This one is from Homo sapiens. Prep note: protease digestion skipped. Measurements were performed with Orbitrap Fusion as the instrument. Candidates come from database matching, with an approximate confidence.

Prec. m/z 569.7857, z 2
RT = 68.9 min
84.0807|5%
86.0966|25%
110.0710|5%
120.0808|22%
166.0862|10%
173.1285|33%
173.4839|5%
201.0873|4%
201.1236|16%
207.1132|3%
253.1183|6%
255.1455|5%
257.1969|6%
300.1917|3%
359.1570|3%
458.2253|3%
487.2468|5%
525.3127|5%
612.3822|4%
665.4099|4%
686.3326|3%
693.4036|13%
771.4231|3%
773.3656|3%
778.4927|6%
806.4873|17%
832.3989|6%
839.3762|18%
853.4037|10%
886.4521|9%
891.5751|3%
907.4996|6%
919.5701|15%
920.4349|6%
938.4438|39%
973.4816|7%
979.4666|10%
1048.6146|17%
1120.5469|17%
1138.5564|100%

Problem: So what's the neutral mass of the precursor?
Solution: The calculation (m/z − 1.00728) × 2 returns 1137.557 Da.

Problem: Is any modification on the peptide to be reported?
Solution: The answer is no.

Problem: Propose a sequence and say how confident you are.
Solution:
1) SLVDKDLDSF [99%]

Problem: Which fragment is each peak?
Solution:
immonium K-NH3	84.08
immonium L/I	86.10
immonium F	120.08
y1	166.09
a2	173.13
b2	201.12
y2	253.12
b3	300.19
internal DKD	359.16
internal VDKD	458.23
b9++	487.25
b7	771.42
y7	839.38
b8	886.45
y8-H2O	920.43
y8	938.44
b9	973.48
precursor	1138.56